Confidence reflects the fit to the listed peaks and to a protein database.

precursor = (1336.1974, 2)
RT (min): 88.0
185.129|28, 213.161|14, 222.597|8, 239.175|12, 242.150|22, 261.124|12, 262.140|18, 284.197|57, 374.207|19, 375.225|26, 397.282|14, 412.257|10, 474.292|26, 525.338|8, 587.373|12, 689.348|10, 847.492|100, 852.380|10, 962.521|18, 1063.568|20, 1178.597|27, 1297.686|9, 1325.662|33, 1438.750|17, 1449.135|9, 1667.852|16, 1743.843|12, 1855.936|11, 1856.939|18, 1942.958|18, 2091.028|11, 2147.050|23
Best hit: LAVLQGFSSTTQIFDTDPYLVIDK
Conf.: 99%
Modified residues: none
Molecular formula: C123H191N27O39
Calculated monoisotopic mass: 2670.3792 Da
Precursor mass error: +0.4 ppm
Backbone bonds with an ion: 17 of 23
Species: Entamoeba histolytica
Measured neutral mass: 2670.380 Da
Stretches of unproven order: L1-A2, G6-F7, S9-T10, T11-Q12, P18-Y19, D23-K24
Fragment annotation: 262.140 [y2], 375.225 [y3], 474.292 [y4], 587.373 [y5], 847.492 [y7], 962.521 [y8], 1063.568 [y9], 1178.597 [y10], 1325.662 [y11], 1438.750 [y12], 1667.852 [y14], 1855.936 [y16], 1942.958 [y17], 2147.050 [y19], 185.129 [b2], 284.197 [b3], 397.282 [b4], 525.338 [b5], 213.161 [VL internal], 242.150 [LQ internal], 261.124 [PY internal], 374.207 [PYL internal], 412.257 [AVLQ internal], 1856.939 [y16+i]

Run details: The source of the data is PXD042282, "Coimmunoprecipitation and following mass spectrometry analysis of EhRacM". The sample was obtained from Entamoeba histolytica HM-1:IMSS. Sample conditions: strain: HM-1:IMSS; material: trophozoites; genotype: HA-EhRacM overexpression; treatment: DSP crosslinking; medium: BIS medium; extract: anti-HA co-immunoprecipitation eluate. Proteolysis was carried out with trypsin. Which instrument? Orbitrap Fusion Lumos.